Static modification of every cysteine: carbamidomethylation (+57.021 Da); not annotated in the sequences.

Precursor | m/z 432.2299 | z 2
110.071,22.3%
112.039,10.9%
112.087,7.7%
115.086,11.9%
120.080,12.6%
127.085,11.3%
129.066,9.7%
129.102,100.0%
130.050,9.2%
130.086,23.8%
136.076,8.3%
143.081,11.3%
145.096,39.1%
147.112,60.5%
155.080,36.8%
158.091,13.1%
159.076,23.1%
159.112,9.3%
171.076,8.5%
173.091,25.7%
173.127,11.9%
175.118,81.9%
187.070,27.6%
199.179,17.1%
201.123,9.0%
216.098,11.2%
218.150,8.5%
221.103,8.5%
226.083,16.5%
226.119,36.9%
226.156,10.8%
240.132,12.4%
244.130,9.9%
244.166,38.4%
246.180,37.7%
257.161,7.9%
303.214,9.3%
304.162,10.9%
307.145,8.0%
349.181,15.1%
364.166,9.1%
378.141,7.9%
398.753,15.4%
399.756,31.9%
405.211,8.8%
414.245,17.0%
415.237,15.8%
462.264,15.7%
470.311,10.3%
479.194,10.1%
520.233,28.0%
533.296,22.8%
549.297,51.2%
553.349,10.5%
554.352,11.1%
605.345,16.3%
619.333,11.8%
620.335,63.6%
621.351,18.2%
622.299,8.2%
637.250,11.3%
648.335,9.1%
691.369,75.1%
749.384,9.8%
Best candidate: ATAASLSSR
Chance of being right: 99%
Modified residues: none | Theoretical neutral mass: 862.4508 Da | Precursor error: -6.5 ppm | Bonds covered: 6 of 8 | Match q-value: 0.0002 | From protein: Centrosome-associated protein 350 (CEP350, Q5VT06) | Location: 830-838 | Taxon: Homo sapiens | Measured neutral mass: 862.445 Da
Matched peaks: 112.087 imm(R-17); 145.096 a2; 155.080 b2-18; 158.091 y1-17; 173.091 b2; 175.118 y1; 226.119 b3-18; 244.130 b3; 349.181 y3; 462.264 y4; 549.297 y5; 620.335 y6; 691.369 y7

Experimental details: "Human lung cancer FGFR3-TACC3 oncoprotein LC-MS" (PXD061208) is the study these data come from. Source species: Homo sapiens. RIPA lysis, anti-FLAG M2 bead immunoprecipitation, FASP trypsin digestion; nanoLC (C18, 60 min gradient) on Orbitrap Exploris 480 with FAIMS (-40/-60 V), DDA HCD, label-free. Experimental condition: strain: A549; material: cell lysate immunoprecipitate; extract: anti-FLAG immunoprecipitation. The peptides come from proteins digested with trypsin. The fragmentation method was HCD, and the measurements were made on Orbitrap Exploris 480.